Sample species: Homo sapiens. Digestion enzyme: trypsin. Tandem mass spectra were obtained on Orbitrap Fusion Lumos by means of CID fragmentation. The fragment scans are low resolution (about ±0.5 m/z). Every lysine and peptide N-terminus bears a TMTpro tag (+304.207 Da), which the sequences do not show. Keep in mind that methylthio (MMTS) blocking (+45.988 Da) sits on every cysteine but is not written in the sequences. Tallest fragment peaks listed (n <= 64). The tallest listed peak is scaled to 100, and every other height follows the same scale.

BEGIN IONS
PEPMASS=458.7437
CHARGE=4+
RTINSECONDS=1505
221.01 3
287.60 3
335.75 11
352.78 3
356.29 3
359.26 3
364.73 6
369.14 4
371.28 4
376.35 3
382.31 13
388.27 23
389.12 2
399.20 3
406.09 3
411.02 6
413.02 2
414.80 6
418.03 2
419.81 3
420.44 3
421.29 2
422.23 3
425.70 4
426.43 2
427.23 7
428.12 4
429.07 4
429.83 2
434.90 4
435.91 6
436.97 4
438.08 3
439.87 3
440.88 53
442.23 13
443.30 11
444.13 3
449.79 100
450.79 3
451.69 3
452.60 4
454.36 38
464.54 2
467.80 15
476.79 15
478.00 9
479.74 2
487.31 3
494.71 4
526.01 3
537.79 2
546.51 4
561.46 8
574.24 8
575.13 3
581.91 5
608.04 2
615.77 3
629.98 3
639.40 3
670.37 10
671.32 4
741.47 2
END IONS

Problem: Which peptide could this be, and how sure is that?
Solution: {"HLDAHTAAHSQSPR": "almost certain, 99%"}

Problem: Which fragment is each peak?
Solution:
mz,ion
359.26,y3
487.31,y4
574.24,y5
388.27,y11+++
442.23,b1
670.37,b3
335.75,b3++
741.47,b4
454.36,prec-H2O++++
575.13,y5 13C
671.32,b3 13C

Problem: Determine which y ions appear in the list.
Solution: y3, y4, y5 and y11.

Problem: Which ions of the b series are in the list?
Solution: b1, b3 and b4.

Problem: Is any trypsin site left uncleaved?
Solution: None present.